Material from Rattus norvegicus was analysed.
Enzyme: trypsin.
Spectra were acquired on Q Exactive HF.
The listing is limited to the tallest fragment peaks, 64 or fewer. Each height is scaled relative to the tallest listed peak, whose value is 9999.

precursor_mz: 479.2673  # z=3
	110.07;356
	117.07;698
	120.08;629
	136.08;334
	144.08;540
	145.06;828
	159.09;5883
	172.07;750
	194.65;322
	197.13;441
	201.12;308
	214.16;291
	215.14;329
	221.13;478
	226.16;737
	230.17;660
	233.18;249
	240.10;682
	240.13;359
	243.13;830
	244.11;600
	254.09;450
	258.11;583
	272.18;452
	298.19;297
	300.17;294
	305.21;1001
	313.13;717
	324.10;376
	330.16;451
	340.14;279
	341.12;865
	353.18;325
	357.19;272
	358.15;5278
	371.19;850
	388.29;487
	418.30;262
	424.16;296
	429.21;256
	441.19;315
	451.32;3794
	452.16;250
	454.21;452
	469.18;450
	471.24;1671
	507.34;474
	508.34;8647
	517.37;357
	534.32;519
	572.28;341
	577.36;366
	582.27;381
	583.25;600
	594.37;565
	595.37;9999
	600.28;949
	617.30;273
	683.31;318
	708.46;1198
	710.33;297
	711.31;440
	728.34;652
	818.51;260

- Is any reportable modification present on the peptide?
  Yep: a TMTpro tag on K10.

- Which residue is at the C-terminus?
  Lysine (K).

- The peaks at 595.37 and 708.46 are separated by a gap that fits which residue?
  The match is leucine or isoleucine (L/I): gap 113.09, residue mass 113.08.

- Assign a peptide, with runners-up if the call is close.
  NGWLEQISGK[+304.2071] 99%

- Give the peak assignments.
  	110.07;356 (?)
	117.07;698 (int SG-CO)
	120.08;629 (?)
	136.08;334 (?)
	144.08;540 (a2)
	145.06;828 (int SG)
	159.09;5883 (imm(W))
	172.07;750 (b2)
	194.65;322 (?)
	197.13;441 (?)
	201.12;308 (int IS)
	214.16;291 (?)
	215.14;329 (int LE-CO)
	221.13;478 (?)
	226.16;737 (y1²⁺)
	230.17;660 (?)
	233.18;249 (?)
	240.10;682 (int EQ-H2O)
	240.13;359 (?)
	243.13;830 (int LE)
	244.11;600 (int GW)
	254.09;450 (?)
	258.11;583 (int EQ)
	272.18;452 (int WL-CO)
	298.19;297 (y3²⁺)
	300.17;294 (int WL)
	305.21;1001 (cleaved tag)
	313.13;717 (?)
	324.10;376 (?)
	330.16;451 (a3)
	340.14;279 (b3-H2O)
	341.12;865 (b3-NH3)
	353.18;325 (int LEQ-H2O)
	357.19;272 (int GWL)
	358.15;5278 (b3)
	371.19;850 (int LEQ)
	388.29;487 (?)
	418.30;262 (?)
	424.16;296 (?)
	429.21;256 (int WLE)
	441.19;315 (?)
	451.32;3794 (y1)
	452.16;250 (?)
	454.21;452 (b4-NH3)
	469.18;450 (?)
	471.24;1671 (b4)
	507.34;474 (?)
	508.34;8647 (y2)
	517.37;357 (?)
	534.32;519 (?)
	572.28;341 (a5)
	577.36;366 (y3-H2O)
	582.27;381 (b5-H2O)
	583.25;600 (b5-NH3)
	594.37;565 (?)
	595.37;9999 (y3)
	600.28;949 (b5)
	617.30;273 (?)
	683.31;318 (?)
	708.46;1198 (y4)
	710.33;297 (b6-H2O)
	711.31;440 (b6-NH3)
	728.34;652 (b6)
	818.51;260 (y5-H2O)

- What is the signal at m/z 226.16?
  The m/z 226.16 peak is y1²⁺, meaning the last residue (K), charge 2+.

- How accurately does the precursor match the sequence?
  Error in ppm: +0.6 (calculated m/z 479.2670).

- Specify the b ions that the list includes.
  b2, b3, b4, b5 and b6.